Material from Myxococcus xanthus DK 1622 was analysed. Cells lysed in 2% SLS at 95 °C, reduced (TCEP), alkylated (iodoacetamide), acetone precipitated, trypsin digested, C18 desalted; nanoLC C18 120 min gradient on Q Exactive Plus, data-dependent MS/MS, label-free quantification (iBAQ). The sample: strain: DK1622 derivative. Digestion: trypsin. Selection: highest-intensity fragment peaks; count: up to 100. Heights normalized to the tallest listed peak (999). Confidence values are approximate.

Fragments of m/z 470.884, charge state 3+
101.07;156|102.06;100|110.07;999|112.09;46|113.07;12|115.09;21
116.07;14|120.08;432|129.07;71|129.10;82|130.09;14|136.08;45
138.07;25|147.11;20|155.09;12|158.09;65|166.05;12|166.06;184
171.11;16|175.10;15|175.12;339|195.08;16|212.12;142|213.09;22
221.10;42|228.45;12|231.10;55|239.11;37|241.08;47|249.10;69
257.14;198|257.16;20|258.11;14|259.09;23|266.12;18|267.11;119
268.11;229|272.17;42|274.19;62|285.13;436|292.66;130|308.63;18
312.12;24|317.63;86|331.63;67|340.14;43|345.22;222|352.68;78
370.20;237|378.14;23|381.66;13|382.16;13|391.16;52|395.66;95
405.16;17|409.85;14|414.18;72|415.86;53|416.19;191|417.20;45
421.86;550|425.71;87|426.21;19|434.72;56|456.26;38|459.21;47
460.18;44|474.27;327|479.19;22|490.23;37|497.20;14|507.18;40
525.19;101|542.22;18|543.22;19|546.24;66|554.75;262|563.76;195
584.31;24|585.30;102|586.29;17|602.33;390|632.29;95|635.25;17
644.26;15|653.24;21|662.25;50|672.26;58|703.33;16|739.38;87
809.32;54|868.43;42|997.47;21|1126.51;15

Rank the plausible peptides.
FHEEEHQEAVR
P(correct): 0.99
Not ruled out: none found

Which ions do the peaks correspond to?
immonium Q (101.07), immonium E (102.06), immonium H (110.07), immonium R-NH3 (112.09), immonium F (120.08), y1-NH3 (158.09), int. AV (171.11), y1 (175.12), int. EE-CO (231.10), int. HE-CO (239.11), int. EE-H2O (241.08), int. HE-H2O (249.10), a2 (257.14), y2-NH3 (257.16), int. QE (258.11), int. EE (259.09), int. HQ (266.12), int. HE (267.11), y2 (274.19), b2 (285.13), y5-H2O^2 (292.66), y3 (345.22), y6^2 (370.20), b6^2 (405.16), b3 (414.18), y10^3 (421.86), y7-H2O^2 (425.71), y7-NH3^2 (426.21), y7^2 (434.72), y4-H2O (456.26), b7-H2O^2 (460.18), y4 (474.27), y8-H2O^2 (490.23), int. HEEE (525.19), b4 (543.22), y9-H2O^2 (554.75), y9^2 (563.76), y5-H2O (584.31), y5-NH3 (585.30), y5 (602.33), y10^2 (632.29), a5 (644.26), b5 (672.26), y6 (739.38), b6 (809.32), y7 (868.43), y8 (997.47), y9 (1126.51)